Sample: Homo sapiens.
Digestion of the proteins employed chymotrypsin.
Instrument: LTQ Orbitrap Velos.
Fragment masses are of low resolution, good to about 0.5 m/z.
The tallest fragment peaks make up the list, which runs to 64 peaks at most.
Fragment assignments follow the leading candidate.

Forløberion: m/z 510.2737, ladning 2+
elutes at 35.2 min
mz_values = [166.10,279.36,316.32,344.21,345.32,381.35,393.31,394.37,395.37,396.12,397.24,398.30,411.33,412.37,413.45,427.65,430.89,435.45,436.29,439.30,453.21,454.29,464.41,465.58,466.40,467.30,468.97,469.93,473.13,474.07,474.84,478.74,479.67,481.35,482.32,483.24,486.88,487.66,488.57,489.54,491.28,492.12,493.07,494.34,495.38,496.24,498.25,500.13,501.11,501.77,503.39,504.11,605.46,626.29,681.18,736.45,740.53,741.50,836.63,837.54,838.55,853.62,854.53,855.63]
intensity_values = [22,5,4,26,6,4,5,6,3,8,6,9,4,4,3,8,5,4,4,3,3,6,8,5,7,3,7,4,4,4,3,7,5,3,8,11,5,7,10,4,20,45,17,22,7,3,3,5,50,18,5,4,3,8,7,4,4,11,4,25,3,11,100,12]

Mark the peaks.
y1 +F (166.10), y2 +L (279.36), y3 +D (394.37), y6 +NID (736.45), b4 (398.30), b7 +IDD (741.50), b8 +L (854.53), y4-H2O (491.28), b4-NH3 (381.35), b5-NH3 (494.34), b8-NH3 (837.54), precursor-H2O++ (501.11), b5-NH3 iso1 (495.38), b8-NH3 iso1 (838.55), b8 iso1 (855.63)

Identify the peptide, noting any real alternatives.
  VLANIDDLF, 99%

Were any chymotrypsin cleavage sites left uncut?
2; cleavage was missed after L2 and L8.